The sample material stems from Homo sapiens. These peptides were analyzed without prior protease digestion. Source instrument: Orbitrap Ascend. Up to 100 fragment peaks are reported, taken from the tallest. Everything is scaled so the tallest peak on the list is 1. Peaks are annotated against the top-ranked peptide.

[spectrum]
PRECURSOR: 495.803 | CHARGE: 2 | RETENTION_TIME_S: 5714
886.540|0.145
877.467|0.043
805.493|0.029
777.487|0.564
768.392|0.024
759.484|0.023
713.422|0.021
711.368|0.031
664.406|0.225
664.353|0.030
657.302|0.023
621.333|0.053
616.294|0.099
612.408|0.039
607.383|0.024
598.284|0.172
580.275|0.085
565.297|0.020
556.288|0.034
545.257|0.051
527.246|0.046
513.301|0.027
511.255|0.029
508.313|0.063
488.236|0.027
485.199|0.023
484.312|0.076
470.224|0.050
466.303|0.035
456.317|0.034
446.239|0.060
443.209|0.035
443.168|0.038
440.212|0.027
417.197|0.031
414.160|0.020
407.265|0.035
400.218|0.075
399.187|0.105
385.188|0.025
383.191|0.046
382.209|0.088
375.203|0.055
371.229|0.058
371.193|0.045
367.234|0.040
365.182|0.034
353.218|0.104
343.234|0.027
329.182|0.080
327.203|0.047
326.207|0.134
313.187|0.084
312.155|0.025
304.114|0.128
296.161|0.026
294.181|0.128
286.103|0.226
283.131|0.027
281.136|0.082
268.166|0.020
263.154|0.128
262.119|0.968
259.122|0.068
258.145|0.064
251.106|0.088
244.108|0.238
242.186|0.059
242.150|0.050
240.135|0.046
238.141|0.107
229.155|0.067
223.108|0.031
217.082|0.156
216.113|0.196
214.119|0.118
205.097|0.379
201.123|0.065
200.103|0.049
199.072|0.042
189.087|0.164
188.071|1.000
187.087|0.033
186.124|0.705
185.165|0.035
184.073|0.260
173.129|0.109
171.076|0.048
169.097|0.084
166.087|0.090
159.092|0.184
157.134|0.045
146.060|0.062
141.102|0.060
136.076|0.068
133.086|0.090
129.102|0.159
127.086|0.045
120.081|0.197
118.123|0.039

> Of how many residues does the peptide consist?
Number of residues: 9.

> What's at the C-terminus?
Phenylalanine, F.

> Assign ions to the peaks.
166.087 -> y1 +F, 294.181 -> y2 +K, 407.265 -> y3 +L, 508.313 -> y4 +T, 607.383 -> y5 +V, 664.406 -> y6 +G, 777.487 -> y7 +I, 214.119 -> b2 +NV, 327.203 -> b3 +I, 759.484 -> y7-H2O, 186.124 -> a2, 240.135 -> internal GVT-H2O, 258.145 -> internal GVT, 343.234 -> internal TLK, 371.229 -> internal IGVT, 120.081 -> immonium F

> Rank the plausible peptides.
{"NVIGVTLKF": "99%"}
Probably mixed in: SESIQALGW (2+, m/z 495.75): 205.097 -> y1, 217.082 -> b2, 262.119 -> y2, 304.114 -> b3, 375.203 -> y3, 417.197 -> b4, 446.239 -> y4, 545.257 -> b5, 616.294 -> b6